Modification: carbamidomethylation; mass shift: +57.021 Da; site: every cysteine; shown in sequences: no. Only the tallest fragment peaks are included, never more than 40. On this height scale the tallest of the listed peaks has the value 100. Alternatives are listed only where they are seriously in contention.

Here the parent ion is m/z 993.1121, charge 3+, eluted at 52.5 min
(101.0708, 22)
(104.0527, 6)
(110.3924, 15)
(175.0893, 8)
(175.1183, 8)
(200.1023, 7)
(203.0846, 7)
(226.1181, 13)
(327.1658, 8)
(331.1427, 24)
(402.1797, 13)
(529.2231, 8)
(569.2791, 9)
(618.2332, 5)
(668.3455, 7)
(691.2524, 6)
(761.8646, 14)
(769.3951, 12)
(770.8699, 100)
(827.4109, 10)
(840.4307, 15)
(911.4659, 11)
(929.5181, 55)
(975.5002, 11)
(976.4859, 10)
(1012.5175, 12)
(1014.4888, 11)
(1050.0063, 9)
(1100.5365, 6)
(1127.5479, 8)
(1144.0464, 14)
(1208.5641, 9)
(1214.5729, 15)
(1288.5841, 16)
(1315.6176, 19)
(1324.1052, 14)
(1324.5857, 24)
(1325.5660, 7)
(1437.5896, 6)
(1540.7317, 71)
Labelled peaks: y1 = 175.1183, y4 = 569.2791, y5 = 668.3455, y6 = 769.3951, y7 = 840.4307, y8 = 911.4659, y9 = 1012.5175, y10 = 1127.5479, y11 = 1214.5729, y12 = 1315.6176, y14 = 1540.7317, y14^2 = 770.8699, y15^2 = 827.4109, y19^2 = 1014.4888, y20^2 = 1050.0063, y21^2 = 1100.5365, y22^2 = 1144.0464, y23^2 = 1208.5641, y24^2 = 1288.5841, y25^2 = 1324.1052, b2 = 203.0846, b3 = 331.1427, b4 = 402.1797, b6 = 691.2524, b14 = 1437.5896, y14-18^2 = 761.8646, a2 = 175.0893, internal AQ = 200.1023, internal PQ = 226.1181, internal PQT = 327.1658, internal PQTSD = 529.2231, imm. Q = 101.0708, imm. M = 104.0527
Likeliest peptide: MAQACESTASSEALPQTSDTAATVEQHR
Conf.: 99%
Chemical formula: C118H193N37O49S2
Bonds covered: 20 of 27
Stretches of unproven order: M1-A2, S10-A13, P15-Q16, E25-H27

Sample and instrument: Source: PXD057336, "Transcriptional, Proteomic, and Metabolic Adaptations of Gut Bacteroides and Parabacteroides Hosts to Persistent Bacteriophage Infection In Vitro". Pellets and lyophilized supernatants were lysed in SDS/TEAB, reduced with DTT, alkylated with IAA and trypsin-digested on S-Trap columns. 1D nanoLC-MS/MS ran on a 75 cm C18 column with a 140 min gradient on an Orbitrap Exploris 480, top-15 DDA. Protease used: trypsin. Fragmentation was carried out by HCD, with Orbitrap Exploris 480 as the instrument.